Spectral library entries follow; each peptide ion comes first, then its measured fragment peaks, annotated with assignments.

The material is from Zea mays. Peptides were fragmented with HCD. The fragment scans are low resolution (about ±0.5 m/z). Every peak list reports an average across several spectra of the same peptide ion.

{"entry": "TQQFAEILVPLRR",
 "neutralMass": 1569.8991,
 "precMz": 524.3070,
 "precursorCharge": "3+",
 "peak_list": [[671.74, 999, "y11(2+)"], [607.65, 607, "y10(2+)"], [662.84, 513, "y11-H2O(2+) or y11-NH3(2+)"], [534.12, 322, "y9(2+)"], [230.17, 267, "b2"], [727.17, 245], [663.57, 242], [541.47, 226, "y4"], [498.52, 222, "y8(2+)"], [175.15, 210, "y1"], [434.00, 182, "y7(2+)"], [195.14, 147], [484.83, 136, "y12-H2O(3+)"], [672.60, 123], [535.20, 96], [492.80, 78], [231.12, 71], [608.46, 69], [736.60, 68], [718.70, 66], [201.15, 62], [735.66, 62], [753.58, 62, "y6"], [129.33, 61], [135.98, 59], [654.04, 58], [377.43, 58, "y6(2+)"], [640.60, 57, "y5"], [348.19, 57], [212.18, 57, "b2-H2O"], [542.42, 56, "y4 iso1"], [271.20, 53], [623.48, 53], [248.24, 48], [320.83, 43], [442.04, 43], [219.19, 43], [358.22, 43, "b3"], [459.23, 41], [330.26, 40, "a3"], [572.33, 40], [536.38, 39], [314.32, 39], [385.30, 38], [240.21, 38], [173.15, 38], [489.58, 37], [849.65, 35], [499.48, 35], [427.30, 33], [673.56, 32], [518.62, 31], [458.30, 31], [795.26, 31], [597.57, 30], [178.02, 30], [599.48, 30], [506.71, 30], [202.21, 29], [169.15, 28], [247.22, 28], [367.24, 28], [728.13, 28], [664.54, 28]]}
Est. probability: 0.99

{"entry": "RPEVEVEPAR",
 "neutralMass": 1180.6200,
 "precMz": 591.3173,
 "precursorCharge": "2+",
 "peak_list": [[582.75, 999, "parent-H2O(2+)"], [839.56, 659, "b7"], [343.28, 556, "y3"], [175.17, 466, "y1"], [1025.57, 407, "y9"], [583.45, 310], [562.06, 280], [326.21, 232, "y3-NH3"], [157.10, 191, "y1-H2O"], [1007.61, 188, "b9"], [811.56, 188, "a7"], [840.51, 170, "b7 iso1"], [611.44, 168, "b5"], [799.54, 157, "y7"], [571.46, 149, "y5"], [136.01, 142], [979.63, 137, "a9"], [1026.58, 132, "y9 iso1"], [254.23, 119, "b2"], [822.57, 114, "b7-NH3"], [573.44, 110], [928.59, 107, "y8"], [219.18, 106], [129.46, 103], [710.47, 86, "b6"], [513.52, 80, "y9(2+)"], [383.28, 78, "b3"], [207.16, 77], [227.20, 77], [935.52, 74], [664.45, 73], [1008.61, 72], [1122.59, 71], [158.09, 71], [410.40, 67], [794.51, 67], [594.29, 66, "b5-NH3"], [821.48, 64, "b7-H2O"], [470.41, 64], [147.18, 63], [733.46, 62], [344.25, 61], [980.64, 57], [734.50, 55], [800.51, 53, "y7 iso1"], [700.45, 52, "y6"], [229.22, 50, "y2-NH3"], [155.18, 49], [962.60, 48], [552.74, 47], [812.62, 46], [169.19, 45], [186.15, 45], [527.46, 45], [563.40, 44], [230.15, 44], [936.61, 42, "b8"], [199.22, 41], [665.48, 41], [455.34, 41, "y4-NH3"], [262.19, 40], [570.52, 39], [355.36, 39, "a3"], [682.53, 39]]}
Est. probability: 0.99